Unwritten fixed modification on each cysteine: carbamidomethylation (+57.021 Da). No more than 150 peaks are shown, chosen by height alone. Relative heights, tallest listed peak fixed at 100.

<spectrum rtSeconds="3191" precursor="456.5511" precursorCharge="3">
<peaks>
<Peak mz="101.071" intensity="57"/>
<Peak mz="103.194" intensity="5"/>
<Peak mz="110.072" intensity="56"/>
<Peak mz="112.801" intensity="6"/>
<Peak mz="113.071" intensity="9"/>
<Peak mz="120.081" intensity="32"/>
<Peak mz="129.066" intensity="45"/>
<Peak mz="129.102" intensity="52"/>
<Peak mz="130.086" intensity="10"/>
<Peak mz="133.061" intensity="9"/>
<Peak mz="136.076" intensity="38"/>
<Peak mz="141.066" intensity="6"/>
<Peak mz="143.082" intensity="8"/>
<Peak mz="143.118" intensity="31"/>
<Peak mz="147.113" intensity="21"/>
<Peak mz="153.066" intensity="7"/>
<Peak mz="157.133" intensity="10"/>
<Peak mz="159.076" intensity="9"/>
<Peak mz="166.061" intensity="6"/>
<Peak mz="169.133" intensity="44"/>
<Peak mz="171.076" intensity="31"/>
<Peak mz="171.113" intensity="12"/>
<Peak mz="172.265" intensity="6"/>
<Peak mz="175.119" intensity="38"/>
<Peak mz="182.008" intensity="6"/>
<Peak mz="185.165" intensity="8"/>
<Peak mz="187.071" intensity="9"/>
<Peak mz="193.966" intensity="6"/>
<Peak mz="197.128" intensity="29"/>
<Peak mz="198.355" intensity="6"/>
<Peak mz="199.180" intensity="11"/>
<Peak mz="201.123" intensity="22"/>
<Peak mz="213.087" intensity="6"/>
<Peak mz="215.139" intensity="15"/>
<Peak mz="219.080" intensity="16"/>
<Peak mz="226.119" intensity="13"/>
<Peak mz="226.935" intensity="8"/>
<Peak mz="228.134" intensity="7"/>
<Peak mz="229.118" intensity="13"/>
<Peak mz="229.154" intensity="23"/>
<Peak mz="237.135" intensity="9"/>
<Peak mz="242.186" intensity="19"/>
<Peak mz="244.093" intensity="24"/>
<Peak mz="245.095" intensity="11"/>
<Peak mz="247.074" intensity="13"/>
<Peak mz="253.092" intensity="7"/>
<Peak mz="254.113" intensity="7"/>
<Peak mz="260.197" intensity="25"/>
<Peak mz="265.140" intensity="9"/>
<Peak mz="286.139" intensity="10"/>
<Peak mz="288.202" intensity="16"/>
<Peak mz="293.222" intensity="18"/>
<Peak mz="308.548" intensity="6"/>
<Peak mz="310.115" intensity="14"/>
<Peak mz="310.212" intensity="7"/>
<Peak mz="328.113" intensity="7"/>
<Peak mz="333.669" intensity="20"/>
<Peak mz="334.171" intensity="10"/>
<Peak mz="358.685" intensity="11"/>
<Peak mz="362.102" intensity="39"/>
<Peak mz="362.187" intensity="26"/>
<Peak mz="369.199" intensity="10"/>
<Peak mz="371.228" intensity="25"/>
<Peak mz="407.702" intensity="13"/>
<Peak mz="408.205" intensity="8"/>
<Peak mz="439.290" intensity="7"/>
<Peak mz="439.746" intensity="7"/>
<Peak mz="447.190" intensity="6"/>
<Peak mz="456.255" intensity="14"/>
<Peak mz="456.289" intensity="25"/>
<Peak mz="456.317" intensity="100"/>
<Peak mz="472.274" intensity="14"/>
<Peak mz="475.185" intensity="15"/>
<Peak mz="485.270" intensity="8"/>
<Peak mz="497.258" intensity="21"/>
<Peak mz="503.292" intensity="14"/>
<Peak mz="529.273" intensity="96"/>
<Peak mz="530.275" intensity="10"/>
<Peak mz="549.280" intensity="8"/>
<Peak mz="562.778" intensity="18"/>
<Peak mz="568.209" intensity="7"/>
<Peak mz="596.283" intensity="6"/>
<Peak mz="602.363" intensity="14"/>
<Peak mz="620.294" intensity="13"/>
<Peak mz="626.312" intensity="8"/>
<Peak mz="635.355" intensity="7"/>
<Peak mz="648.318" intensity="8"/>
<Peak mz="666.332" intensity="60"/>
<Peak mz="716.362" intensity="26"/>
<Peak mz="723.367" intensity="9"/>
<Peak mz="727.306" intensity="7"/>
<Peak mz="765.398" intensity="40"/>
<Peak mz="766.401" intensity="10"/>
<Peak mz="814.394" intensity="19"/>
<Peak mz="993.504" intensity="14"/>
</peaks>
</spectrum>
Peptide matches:
- GADMDIVHPQER (confidence 0.99)
Backbone bonds with an ion: 8 of 11
From protein: Adhesion G protein-coupled receptor B3 (ADGRB3, O60242)
Residues: 1291-1302
Annotation:
- 175.119: y1
- 529.273: y4
- 265.140: y4^2
- 666.332: y5
- 333.669: y5^2
- 765.398: y6
- 439.746: y7^2
- 993.504: y8
- 497.258: y8^2
- 562.778: y9^2
- 620.294: y10^2
- 129.066: b2
- 244.093: b3
- 648.318: y5-H2O
- 101.071: a2
- 362.102: internal DMD
- 475.185: internal DMDI
- 110.072: imm. H
- 334.171: y5^2 M+1
- 530.275: y4 M+1
- 766.401: y6 M+1

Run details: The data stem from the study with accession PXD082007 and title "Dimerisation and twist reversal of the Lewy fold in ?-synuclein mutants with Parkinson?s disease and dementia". Origin (species): Homo sapiens. Sample details: material: brain; extract: sarkosyl-insoluble fraction; clinical group: Parkinson's disease; method: label-free LC-MS/MS, Q Exactive Plus. Cleaved with trypsin. How were the ions fragmented? By HCD.